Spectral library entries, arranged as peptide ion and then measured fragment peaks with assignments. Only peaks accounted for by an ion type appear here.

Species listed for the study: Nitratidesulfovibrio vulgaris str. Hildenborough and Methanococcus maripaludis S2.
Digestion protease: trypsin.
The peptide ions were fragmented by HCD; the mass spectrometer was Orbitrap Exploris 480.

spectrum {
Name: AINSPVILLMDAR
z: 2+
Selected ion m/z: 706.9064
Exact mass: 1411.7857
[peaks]
157.134|0.39 <a2>
169.134|0.07 <int PV-CO>
174.087|0.06 <int NS-CO>
175.119|0.04 <y1>
185.129|0.22 <b2>
197.129|0.07 <int PV>
202.083|0.14 <int NS>
246.157|0.21 <y2>
299.172|0.15 <b3>
310.213|0.05 <int PVI>
361.183|0.05 <y3>
386.206|0.09 <b4>
423.297|0.04 <int PVIL>
492.222|0.10 <y4>
514.302|0.15 <y9++>
605.308|0.22 <y5>
718.393|0.34 <y6>
831.478|0.32 <y7>
930.547|0.15 <y8>
1027.599|1.00 <y9>
1114.629|0.28 <y10>
1211.654|0.06 <y11-NH3>
1228.674|0.33 <y11>
}
Confidence: near certain

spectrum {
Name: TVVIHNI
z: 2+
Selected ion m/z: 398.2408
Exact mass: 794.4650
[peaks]
110.071|0.12 <Imm-H>
173.129|1.00 <a2>
183.113|0.01 <b2-H2O>
201.124|0.20 <b2>
229.117|0.01 <y2-NH3>
246.145|0.04 <y2>
251.151|0.08 <int IH>
252.110|0.09 <int HN>
300.192|0.01 <b3>
350.219|0.23 <int VIH>
365.194|0.04 <y3-H2O>
366.178|0.04 <y3-NH3>
383.204|0.39 <y3>
464.263|0.09 <int VIHN>
496.289|0.11 <y4>
550.335|0.02 <b5>
578.333|0.05 <y5-NH3>
595.357|0.29 <y5>
694.424|0.03 <y6>
}
Confidence: near certain

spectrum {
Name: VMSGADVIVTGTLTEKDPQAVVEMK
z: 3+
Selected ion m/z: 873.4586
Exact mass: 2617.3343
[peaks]
104.053|0.11 <Imm-M>
129.102|0.38 <y1-H2O>
147.113|0.12 <y1>
203.122|1.00 <a2>
231.117|0.36 <b2>
278.154|0.15 <y2>
331.125|0.18 <int SGAD>
407.199|0.12 <y3>
506.267|0.15 <y4>
823.431|0.15 <y15++>
901.484|0.48 <y8>
923.491|0.36 <y17++>
980.029|0.45 <y18++>
1016.515|0.15 <y9>
1029.572|0.15 <y19++>
1087.082|0.25 <y20++>
1122.604|0.11 <y21++>
1144.615|0.12 <y10>
1151.116|0.17 <y22++>
1186.117|0.12 <y23-NH3++>
1194.623|0.79 <y23++>
1374.700|0.14 <y12>
1487.771|0.13 <y13>
}
Confidence: near certain